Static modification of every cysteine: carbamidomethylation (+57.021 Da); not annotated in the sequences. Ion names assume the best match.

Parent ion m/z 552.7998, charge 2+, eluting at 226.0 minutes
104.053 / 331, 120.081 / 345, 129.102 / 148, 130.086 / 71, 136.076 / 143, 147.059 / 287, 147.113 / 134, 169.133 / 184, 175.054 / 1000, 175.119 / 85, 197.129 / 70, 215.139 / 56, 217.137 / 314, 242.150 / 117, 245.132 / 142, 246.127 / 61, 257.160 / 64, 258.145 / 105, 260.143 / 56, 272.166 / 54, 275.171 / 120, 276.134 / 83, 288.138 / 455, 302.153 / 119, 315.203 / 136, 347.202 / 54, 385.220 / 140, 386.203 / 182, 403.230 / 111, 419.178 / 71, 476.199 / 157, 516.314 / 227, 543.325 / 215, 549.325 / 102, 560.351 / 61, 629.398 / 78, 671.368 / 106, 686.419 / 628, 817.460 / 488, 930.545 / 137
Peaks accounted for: y1 +K at 147.113, y2 +Q at 275.171, y3 +Q at 403.230, y4 +I at 516.314, y5 +I at 629.398, y5^2 at 315.203, y6 +G at 686.419, y7 +M at 817.460, y8 +I at 930.545, b1 +(+43.01)-M at 175.054, b2 +I at 288.138, b3 +M at 419.178, b4 +G at 476.199, y1-H2O at 129.102, y1-NH3 at 130.086, y2-H2O at 257.160, y2-NH3 at 258.145, y3-H2O at 385.220, y3-NH3 at 386.203, a1 at 147.059, a2 at 260.143, int(IM-CO) at 217.137, int(IQ) at 242.150, int(IM) at 245.132, int(IMG) at 302.153, immonium M at 104.053
Proposed sequence: (+43.01)-MIMGIIQQK
Probability: 0.99
Modified residues: carbamylation on the N-terminus | Theoretical neutral mass: 1103.5831 Da | Explained intensity: 78% | Bond coverage: 8 of 8 | Source protein: Protein transport protein Sec24D (SEC24D, O94855) | Position in protein: 972-980 | Observed mass: 1103.585 Da

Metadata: organism=Homo sapiens. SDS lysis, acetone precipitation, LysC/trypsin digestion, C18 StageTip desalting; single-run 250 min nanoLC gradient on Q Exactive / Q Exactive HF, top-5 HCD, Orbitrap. Sample conditions: material: cell line; strain: KURAMOCHI. Protein digestion was performed with trypsin. MS/MS fragmentation: HCD.